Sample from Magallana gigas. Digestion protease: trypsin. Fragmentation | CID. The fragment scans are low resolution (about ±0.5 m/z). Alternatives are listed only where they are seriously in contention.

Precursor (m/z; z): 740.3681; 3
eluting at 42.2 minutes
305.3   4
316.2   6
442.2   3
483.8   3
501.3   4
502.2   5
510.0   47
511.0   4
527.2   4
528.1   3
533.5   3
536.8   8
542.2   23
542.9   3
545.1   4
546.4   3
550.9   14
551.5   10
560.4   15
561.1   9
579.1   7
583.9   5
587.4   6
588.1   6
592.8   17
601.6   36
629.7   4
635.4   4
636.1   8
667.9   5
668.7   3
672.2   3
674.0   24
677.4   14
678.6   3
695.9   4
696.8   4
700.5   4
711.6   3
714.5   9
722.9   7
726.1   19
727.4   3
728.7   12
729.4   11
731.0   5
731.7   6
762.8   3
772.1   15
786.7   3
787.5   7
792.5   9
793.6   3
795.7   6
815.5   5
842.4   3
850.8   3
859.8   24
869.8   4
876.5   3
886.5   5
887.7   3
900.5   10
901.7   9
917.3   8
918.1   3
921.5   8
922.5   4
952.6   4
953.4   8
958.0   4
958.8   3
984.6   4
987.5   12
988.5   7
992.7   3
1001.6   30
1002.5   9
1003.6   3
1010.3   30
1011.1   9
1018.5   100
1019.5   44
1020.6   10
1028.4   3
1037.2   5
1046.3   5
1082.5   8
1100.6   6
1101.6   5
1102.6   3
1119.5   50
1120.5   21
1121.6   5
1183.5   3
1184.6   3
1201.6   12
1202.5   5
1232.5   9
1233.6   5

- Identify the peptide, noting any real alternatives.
  SLDADKDNKITPEDMQISAK
Conf.: almost certain

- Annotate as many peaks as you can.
  b3+ = 316.2 | b5+ = 502.2 | y9++ = 510.0 | y5+ = 546.4 | b10++ = 550.9 | y10++ = 560.4 | b11-NH3++ or b11-H2O++ = 592.8 | b11++ = 601.6 | y18+++ = 674.0 | y6+ = 677.4 | y6+ iso1 = 678.6 | b13++ = 714.5 | b7-H2O+ = 727.4 | b14++ = 772.1 | y7+ = 792.5 | y7+ iso1 = 793.6 | b8-NH3+ = 842.4 | y15++ = 859.8 | y8+ = 921.5 | y8+ iso1 = 922.5 | y17++ = 952.6 | b17++ = 958.0 | b9+ = 987.5 | b9+ iso1 = 988.5 | b18++ = 1001.6 | y18++ = 1010.3 | y9+ = 1018.5 | y9+ iso1 = 1019.5 | b10-H2O+ = 1082.5 | b10+ = 1100.6 | y10+ = 1119.5 | y10+ iso1 = 1120.5 | b11+ = 1201.6 | b11+ iso1 = 1202.5 | y11+ = 1232.5 | y11+ iso1 = 1233.6

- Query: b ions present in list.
  b3, b5, b9, b10, b11, b13, b14, b17 and b18.